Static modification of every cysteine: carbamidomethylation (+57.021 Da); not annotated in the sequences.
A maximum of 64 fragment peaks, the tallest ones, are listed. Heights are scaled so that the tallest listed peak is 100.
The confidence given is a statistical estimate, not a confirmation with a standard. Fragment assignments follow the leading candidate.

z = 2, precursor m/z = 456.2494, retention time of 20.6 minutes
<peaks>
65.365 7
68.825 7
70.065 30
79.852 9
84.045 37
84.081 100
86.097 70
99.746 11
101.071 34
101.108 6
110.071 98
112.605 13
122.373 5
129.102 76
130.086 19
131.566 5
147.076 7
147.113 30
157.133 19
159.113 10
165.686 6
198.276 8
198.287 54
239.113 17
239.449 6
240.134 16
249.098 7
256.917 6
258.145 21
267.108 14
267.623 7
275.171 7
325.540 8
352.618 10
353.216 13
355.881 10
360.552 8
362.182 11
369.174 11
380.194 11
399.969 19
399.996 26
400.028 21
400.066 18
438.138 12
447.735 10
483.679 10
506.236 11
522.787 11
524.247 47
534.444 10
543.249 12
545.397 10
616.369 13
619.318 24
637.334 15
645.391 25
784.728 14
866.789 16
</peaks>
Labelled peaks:
ion	m/z
y1 +K	147.113
y2 +Q	275.171
y6	645.391
b2 +HE	267.108
b3 +I	380.194
b5 +GS	524.247
b6 +L	637.334
y1-H2O	129.102
y1-NH3	130.086
y2-NH3	258.145
b2-H2O	249.098
b3-H2O	362.182
b5-H2O	506.236
b6-H2O	619.318
a2	239.113
precursor-NH3(2+)	447.735
immonium E-H2O	84.045
immonium K-NH3	84.081
immonium L/I	86.097
immonium Q	101.071
immonium K	101.108
immonium H	110.071
Leading candidate: HEIGSLQK
Certainty: almost certain, 99%
Error: -3.3 ppm
Matched intensity: 59%
Bond coverage: 5 of 7
Source protein: Transmembrane protein (A0A5K4F4A3)
Position in protein: 55-62
Species: Schistosoma mansoni
Order taken from the database: H1-E2, G4-S5

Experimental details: Biological source: Schistosoma mansoni. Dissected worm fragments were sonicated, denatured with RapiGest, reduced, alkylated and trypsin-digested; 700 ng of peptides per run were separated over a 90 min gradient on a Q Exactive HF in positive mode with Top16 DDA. Recorded for this sample: material: esophageal fragment of adult worm; time: adult, 45 days after mouse infection. The digestion used trypsin. The data come from Q Exactive HF.